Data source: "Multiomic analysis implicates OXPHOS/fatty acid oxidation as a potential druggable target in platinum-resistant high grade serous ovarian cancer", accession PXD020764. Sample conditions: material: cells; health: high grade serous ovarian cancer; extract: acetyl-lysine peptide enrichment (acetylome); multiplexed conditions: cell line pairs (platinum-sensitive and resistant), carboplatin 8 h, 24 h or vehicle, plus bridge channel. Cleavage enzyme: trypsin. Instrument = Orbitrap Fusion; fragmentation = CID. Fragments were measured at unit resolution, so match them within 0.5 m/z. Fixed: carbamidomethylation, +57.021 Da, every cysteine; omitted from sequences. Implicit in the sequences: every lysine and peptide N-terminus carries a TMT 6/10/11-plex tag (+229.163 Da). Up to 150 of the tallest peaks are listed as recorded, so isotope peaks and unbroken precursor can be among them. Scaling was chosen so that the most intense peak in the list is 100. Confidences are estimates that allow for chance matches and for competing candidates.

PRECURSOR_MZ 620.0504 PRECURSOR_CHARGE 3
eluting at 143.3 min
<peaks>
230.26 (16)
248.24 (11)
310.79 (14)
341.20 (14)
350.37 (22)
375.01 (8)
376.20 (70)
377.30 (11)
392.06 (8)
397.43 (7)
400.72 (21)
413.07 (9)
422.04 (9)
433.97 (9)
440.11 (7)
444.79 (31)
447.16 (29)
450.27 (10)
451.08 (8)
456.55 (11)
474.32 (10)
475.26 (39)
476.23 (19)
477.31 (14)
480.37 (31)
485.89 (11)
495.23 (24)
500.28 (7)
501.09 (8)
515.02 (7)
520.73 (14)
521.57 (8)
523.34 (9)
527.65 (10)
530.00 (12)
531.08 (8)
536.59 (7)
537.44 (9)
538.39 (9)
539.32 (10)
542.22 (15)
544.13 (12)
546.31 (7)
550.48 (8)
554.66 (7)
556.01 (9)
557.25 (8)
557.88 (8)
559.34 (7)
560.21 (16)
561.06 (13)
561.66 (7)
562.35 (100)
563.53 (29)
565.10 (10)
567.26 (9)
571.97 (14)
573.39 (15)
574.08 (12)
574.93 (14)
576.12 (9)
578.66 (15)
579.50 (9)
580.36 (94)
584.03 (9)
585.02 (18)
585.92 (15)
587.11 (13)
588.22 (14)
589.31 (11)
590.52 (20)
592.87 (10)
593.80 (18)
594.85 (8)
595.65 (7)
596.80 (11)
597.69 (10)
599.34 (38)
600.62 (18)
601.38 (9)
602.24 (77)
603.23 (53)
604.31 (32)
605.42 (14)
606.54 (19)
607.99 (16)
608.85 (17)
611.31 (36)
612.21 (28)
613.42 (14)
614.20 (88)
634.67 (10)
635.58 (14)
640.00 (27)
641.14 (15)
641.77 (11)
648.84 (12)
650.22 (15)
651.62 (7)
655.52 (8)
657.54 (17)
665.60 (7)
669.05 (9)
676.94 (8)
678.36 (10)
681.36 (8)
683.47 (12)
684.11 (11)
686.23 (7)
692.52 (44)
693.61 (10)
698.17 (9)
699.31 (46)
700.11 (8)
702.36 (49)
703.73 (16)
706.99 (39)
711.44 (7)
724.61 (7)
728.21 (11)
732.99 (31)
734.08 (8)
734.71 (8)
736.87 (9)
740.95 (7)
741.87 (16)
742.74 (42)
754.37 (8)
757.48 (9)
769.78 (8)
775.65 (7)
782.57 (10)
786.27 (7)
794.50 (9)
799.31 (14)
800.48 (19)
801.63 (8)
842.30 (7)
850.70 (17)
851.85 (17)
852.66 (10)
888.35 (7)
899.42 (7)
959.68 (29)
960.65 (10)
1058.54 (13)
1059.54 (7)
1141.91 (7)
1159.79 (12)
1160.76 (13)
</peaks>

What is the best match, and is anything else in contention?
VFLIWAVTHSVK
How sure: 99%

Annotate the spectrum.
376.20: y1 | 377.30: y1 isotope | 450.27: y6(2+) | 475.26: y2 | 480.37: b6(2+) | 485.89: y7(2+) | 530.00: b7(2+) | 562.35: y3 | 563.53: y3 isotope | 580.36: b8(2+) | 614.20: precursor-H2O(3+) | 635.58: y9(2+) | 648.84: b9(2+) | 681.36: y4-H2O | 692.52: b10(2+) | 699.31: y4 | 700.11: y4 isotope | 702.36: b4 | 732.99: b11-H2O(2+) | 741.87: b11(2+) | 800.48: y5 | 801.63: y5 isotope | 888.35: b5 | 899.42: y6 | 1058.54: b7 | 1059.54: b7 isotope

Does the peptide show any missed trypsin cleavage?
Count: 0.

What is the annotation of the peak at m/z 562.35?
m/z 562.35 = y3; the last 3 residues (SVK), charge 1+.